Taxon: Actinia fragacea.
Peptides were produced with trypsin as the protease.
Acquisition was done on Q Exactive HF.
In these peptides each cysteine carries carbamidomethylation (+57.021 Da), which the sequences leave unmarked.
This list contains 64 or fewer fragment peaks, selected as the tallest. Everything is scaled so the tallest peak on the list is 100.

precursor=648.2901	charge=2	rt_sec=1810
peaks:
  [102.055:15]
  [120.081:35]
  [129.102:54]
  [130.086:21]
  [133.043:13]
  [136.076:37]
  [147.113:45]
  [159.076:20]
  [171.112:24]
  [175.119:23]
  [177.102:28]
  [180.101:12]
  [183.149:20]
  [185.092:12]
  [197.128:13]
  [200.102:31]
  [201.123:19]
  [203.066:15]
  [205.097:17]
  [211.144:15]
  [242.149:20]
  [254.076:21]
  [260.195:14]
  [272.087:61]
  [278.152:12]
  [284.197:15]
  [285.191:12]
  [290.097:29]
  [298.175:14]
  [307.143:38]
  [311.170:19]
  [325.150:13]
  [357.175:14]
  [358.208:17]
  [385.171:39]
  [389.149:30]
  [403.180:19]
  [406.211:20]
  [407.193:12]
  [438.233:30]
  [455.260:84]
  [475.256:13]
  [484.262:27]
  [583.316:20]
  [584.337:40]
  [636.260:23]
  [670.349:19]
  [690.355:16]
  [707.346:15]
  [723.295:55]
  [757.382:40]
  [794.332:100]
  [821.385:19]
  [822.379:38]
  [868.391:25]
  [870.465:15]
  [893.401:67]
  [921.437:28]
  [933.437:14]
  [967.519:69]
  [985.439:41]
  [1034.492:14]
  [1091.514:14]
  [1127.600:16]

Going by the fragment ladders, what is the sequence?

Precursor (2+) at m/z 648.2901: neutral mass 1294.566 Da.

y ladder, starting at 19.018 for water plus a proton, read from the C-terminus:
y1 147.113: +128.095 = K
y2 278.152: +131.039 = M
y3 407.193: +129.041 = E
y ion 636.260: +229.067 = a gap that fits D + N (order open)
y ion 723.295: +87.035 = S
y ion 794.332: +71.037 = A
y ion 893.401: +99.069 = V
Intact peptide (MH+) less the final y ion: 402.17 = unidentified residues

In the b series, reading runs from the N-terminus and begins at a proton (1.007):
b2 203.066: +202.059 = a gap that fits A + M, or D + S (order open)
b3 290.097: +87.031 = S
b4 403.180: +113.083 = L/I

Combined: (202.059 Da)SLVAS(229.067 Da)EMK. These steps give only the mass of each gap. Mass does not tell L from I, so L stands for either.

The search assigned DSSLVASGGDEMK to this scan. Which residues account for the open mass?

202.059 = DS (calculated 202.059)
229.067 = GGD (calculated 229.070)
Peptide mass: 1294.571 Da (calculated).

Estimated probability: 99%
Fragment annotation: y1 at 147.113 | y2 at 278.152 | y3 at 407.193 | y6 at 636.260 | y7 at 723.295 | y8 at 794.332 | y9 at 893.401 | b2 at 203.066 | b3 at 290.097 | b4 at 403.180 | y1-H2O at 129.102 | y1-NH3 at 130.086 | b3-H2O at 272.087 | b4-H2O at 385.171 | internal LVA at 284.197 | imm(E) at 102.055